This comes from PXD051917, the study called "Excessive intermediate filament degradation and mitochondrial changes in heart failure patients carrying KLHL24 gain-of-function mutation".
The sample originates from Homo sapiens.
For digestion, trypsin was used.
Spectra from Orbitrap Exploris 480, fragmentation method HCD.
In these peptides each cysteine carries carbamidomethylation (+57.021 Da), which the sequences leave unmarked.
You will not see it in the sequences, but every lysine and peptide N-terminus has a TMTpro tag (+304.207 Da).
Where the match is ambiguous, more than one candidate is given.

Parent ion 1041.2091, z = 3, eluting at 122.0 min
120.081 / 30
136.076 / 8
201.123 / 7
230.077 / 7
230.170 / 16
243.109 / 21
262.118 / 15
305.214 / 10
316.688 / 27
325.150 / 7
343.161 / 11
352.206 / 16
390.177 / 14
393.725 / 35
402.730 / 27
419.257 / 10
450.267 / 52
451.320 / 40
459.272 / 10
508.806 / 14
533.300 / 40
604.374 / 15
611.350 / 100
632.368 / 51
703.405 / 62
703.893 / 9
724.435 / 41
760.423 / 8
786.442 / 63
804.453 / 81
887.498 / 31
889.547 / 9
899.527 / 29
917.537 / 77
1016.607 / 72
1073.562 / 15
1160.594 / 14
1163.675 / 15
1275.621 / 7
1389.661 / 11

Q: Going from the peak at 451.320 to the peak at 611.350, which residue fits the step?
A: The match is cysteine (C) with carbamidomethylation: gap 160.030, residue mass 160.031.

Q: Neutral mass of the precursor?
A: The expression (m/z − 1.00728) × 3 evaluates to 3120.605 Da.

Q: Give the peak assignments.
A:
y1	451.320
y2	611.350
y3	724.435
y4	887.498
y6	1073.562
y7	1160.594
y8	1275.621
y9	1389.661
b1	419.257
b2	533.300
b3	632.368
b4	703.405
b5	804.453
b6	917.537
b7	1016.607
b8	1163.675
b5-H2O	786.442
b6-H2O	899.527
a3	604.374
a6	889.547
ND internal	230.077
NQ internal	243.109
FN internal	262.118
QVD internal	343.161
FNQ internal	390.177
immonium F	120.081
immonium Y	136.076
tag ion	305.214

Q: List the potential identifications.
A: NNVATLVFNQVDINDSGEYICK (prob. 99%)

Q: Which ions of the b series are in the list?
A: b1, b2, b3, b4, b5, b6, b7 and b8.

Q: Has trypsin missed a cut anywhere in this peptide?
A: The peptide contains none.

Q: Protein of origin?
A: Titin (TTN, Q8WZ42), residues 8940 to 8961.